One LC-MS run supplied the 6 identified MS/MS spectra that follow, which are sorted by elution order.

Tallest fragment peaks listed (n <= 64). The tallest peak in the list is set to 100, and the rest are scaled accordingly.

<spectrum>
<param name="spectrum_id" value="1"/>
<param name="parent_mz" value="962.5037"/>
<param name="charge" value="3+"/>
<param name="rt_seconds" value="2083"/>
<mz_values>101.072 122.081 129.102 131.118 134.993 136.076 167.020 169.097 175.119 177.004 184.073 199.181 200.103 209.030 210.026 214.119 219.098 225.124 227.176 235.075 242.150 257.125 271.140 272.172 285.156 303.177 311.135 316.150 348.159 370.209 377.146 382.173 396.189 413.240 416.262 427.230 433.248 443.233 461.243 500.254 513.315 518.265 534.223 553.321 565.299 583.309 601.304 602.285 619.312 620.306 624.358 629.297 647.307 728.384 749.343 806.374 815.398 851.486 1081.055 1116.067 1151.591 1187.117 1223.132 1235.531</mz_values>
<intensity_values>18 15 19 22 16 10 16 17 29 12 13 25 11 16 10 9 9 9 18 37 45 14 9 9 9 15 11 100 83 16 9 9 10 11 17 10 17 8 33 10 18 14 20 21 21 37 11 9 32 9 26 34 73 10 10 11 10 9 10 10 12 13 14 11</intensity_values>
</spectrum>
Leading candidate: LQQAAAAAAAAAQQQQQQQQQVAHLQR at M+1 (probable)
Theoretical neutral mass: 2883.4812 Da; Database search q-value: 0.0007; Measured neutral mass: 2884.489 Da (M+1 peak)
Fragment annotation: 242.150 b2, 175.119 y1, 624.358 y5, 553.321 y4, 101.072 Imm-Q, 416.262 y3, 370.209 b3, 303.177 y2, 1187.117 y22^2+, 1151.591 y21^2+, 1116.067 y20^2+, 427.230 internal QQVA, 285.156 internal AAAA, 214.119 internal AAA, 851.486 y7, 225.124 b2-NH3, 271.140 internal QAA

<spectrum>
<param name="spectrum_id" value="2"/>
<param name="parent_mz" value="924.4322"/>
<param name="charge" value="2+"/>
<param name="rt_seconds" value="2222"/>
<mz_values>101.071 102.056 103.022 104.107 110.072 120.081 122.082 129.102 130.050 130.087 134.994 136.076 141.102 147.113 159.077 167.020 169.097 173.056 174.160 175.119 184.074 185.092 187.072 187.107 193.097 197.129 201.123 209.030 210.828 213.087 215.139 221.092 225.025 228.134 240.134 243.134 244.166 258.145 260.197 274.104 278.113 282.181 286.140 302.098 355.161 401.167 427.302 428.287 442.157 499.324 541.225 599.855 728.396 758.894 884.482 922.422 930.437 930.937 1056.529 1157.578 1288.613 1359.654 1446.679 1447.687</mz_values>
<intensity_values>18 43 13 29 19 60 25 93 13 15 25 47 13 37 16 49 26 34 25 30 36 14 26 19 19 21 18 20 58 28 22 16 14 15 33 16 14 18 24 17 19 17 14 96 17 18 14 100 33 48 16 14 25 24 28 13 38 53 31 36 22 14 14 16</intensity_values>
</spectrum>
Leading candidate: DGEVSAMTGDGVNDAPALK at M+1 (secure)
Theoretical neutral mass: 1845.8415 Da; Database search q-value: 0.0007; Measured neutral mass: 1846.850 Da (M+1 peak)
Fragment annotation: 428.287 y4, 302.098 b3, 129.102 y1-H2O, 499.324 y5, 102.056 Imm-E, 147.113 y1, 1157.578 y12, 173.056 b2, 240.134 internal APA, 1056.529 y11, 884.482 y9, 728.396 y7, 260.197 y2, 1288.613 y13, 401.167 b4, 258.145 internal VSA, 355.161 internal DAPA, 274.104 a3, 282.181 internal PAL, 541.225 b6-H2O, 1447.687 y15 isotope, 130.087 y1-NH3, 1359.654 y14, 1446.679 y15, 286.140 internal GEV

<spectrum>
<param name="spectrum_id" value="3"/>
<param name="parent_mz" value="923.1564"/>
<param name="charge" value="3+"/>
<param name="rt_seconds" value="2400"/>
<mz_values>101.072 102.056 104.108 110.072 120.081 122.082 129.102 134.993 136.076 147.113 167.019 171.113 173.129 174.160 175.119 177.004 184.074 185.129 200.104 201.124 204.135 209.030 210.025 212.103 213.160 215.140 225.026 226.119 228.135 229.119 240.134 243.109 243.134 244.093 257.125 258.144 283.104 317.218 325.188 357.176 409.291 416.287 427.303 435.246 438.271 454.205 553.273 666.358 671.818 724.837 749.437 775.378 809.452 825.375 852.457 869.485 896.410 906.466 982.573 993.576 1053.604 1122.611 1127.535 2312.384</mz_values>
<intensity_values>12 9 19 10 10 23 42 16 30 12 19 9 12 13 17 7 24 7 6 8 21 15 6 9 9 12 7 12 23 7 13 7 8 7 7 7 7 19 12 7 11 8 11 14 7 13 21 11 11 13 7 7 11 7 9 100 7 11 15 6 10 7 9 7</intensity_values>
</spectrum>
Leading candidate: INEKPQVIAEYENGQAIPNNQVLGK at M+1 (probable); or INEKPQVIAEYEN(deam)GQAIPNNQVLGK (outside chance)
The 1 Da shift has two readings: isotope or deamidation.
Theoretical neutral mass: 2765.4348 Da; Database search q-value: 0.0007; Measured neutral mass: 2766.447 Da (M+1 peak)
Fragment annotation (best match): 869.485 y8, 129.102 y1-H2O, 136.076 Imm-Y, 228.135 b2, 204.135 y2, 553.273 internal PNNQV, 317.218 y3, 982.573 y9, 435.246 y8^2+, 454.205 internal PNNQ, 101.072 Imm-Q, 147.113 y1, 325.188 internal PQV, 809.452 b7, 666.358 internal PNNQVL, 1053.604 y10, 102.056 Imm-E, 852.457 y8-NH3, 416.287 y4, 257.125 internal GQA, 438.271 internal PQVI, 357.176 b3, 1122.611 b10, 993.576 b9

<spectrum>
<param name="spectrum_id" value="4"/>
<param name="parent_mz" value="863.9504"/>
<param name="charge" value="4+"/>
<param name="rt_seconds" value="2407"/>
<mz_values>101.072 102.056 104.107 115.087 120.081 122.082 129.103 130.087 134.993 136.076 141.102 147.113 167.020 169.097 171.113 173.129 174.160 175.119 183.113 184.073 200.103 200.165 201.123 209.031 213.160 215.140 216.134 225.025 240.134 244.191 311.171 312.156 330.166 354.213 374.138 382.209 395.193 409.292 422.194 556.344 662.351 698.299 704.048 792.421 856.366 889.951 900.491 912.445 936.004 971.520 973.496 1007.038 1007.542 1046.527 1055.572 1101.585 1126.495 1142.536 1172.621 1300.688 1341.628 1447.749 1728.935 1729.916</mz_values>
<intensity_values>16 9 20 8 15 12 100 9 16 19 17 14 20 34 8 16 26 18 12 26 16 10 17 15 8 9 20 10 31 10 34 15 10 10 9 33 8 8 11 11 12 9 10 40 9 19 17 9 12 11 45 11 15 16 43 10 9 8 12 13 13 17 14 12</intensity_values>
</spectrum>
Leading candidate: SKPPAESTDSAAQAPAAAAPAIFGAAKPVDTASVER at M+2 (probable)
Theoretical neutral mass: 3449.7427 Da; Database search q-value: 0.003; Measured neutral mass: 3451.772 Da (M+2 peak)
Fragment annotation: 973.496 y9, 1055.572 y22^2+, 311.171 internal APAA, 382.209 internal PAAAA, 240.134 internal APA, 216.134 b2, 175.119 y1, 1447.749 y14, 900.491 y18^2+, 200.103 internal GAA, 101.072 Imm-Q, 1007.542 y21^2+ isotope, 312.156 internal PVD, 120.081 Imm-F, 1728.935 y17, 1300.688 y13, 1341.628 b14, 662.351 y6, 936.004 y19^2+, 1172.621 y11, 971.520 y20^2+, 1007.038 y21^2+, 1101.585 y10, 704.048 y22^3+, 102.056 Imm-E, 395.193 internal PPAE, 1142.536 b12

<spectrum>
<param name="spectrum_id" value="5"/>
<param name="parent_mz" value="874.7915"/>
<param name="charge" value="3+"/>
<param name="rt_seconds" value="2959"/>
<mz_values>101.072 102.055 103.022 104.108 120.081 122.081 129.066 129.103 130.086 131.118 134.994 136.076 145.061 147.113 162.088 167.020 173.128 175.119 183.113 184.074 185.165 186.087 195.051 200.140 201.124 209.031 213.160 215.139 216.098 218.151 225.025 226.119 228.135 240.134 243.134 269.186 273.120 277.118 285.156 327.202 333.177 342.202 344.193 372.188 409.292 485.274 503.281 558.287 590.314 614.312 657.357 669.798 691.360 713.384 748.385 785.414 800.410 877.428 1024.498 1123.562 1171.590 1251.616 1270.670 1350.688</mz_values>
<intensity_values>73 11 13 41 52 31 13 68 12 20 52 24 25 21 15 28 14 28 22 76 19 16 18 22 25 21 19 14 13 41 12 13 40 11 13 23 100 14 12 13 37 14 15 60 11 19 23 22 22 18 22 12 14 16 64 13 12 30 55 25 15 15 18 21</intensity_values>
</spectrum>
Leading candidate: SGQVLEVSGDKAVVQVFEGTSGIDAK at M+2 (secure)
Theoretical neutral mass: 2619.3392 Da; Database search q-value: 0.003; Measured neutral mass: 2621.353 Da (M+2 peak)
Fragment annotation: 273.120 b3, 101.072 Imm-Q, 129.103 y1-H2O, 748.385 y8, 372.188 b4, 1024.498 y10, 120.081 Imm-F, 218.151 y2, 228.135 internal QV, 333.177 y3, 877.428 y9, 145.061 b2, 1123.562 y11, 201.124 y2-NH3, 503.281 y5, 200.140 y2-H2O, 590.314 y6, 1350.688 y13, 147.113 y1, 485.274 b5, 213.160 internal VL, 185.165 internal VL-CO, 1270.670 b13, 614.312 b6, 186.087 internal GQ, 713.384 b7, 344.193 a4, 1251.616 y12, 1171.590 b12, 277.118 internal FE, 342.202 internal VLE, 691.360 y7, 215.139 internal LE-CO, 327.202 internal VVQ, 243.134 internal LE, 285.156 internal GQV, 800.410 b8, 130.086 y1-NH3, 102.055 Imm-E

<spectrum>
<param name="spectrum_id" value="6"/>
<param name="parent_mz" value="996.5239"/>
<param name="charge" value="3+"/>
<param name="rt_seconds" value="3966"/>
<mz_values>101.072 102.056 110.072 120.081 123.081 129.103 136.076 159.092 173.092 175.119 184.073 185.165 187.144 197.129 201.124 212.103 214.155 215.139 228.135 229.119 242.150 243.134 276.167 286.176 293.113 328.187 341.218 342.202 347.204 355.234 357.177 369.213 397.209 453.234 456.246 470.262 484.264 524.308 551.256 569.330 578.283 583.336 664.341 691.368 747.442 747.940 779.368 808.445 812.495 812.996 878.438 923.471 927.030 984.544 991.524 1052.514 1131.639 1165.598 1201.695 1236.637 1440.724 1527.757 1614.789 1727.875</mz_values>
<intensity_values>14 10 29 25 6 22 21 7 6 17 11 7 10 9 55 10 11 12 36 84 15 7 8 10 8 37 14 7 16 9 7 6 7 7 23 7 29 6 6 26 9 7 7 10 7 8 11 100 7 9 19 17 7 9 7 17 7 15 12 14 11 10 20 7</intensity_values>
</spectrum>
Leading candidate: DLVQLLYETALLSSGFALEDPQVHATR at M+1 (secure)
Theoretical neutral mass: 2985.5448 Da; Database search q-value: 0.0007; Measured neutral mass: 2986.550 Da (M+1 peak)
Fragment annotation: 808.445 y7, 229.119 b2, 201.124 a2, 328.187 b3, 228.135 internal VQ, 484.264 y4, 110.072 Imm-H, 569.330 b5, 120.081 Imm-F, 456.246 b4, 136.076 Imm-Y, 1614.789 y15, 923.471 y8, 175.119 y1, 1052.514 y9, 347.204 y3, 242.150 internal QL, 1165.598 y10, 1236.637 y11, 101.072 Imm-Q, 341.218 internal LVQ, 215.139 internal LE-CO, 1440.724 y13, 214.155 internal QL-CO, 102.056 Imm-E, 286.176 internal TAL, 1527.757 y14, 355.234 internal QLL, 293.113 internal YE, 276.167 y2, 1727.875 y16, 243.134 internal LE, 583.336 y5, 453.234 y8-H2O^2+, 173.092 internal TA

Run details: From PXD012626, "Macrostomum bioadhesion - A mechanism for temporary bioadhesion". Sample origin: Macrostomum lignano. Experimental condition: strain: DV1. Proteolysis: trypsin. Spectra were acquired by HCD fragmentation; the instrument was Q Exactive.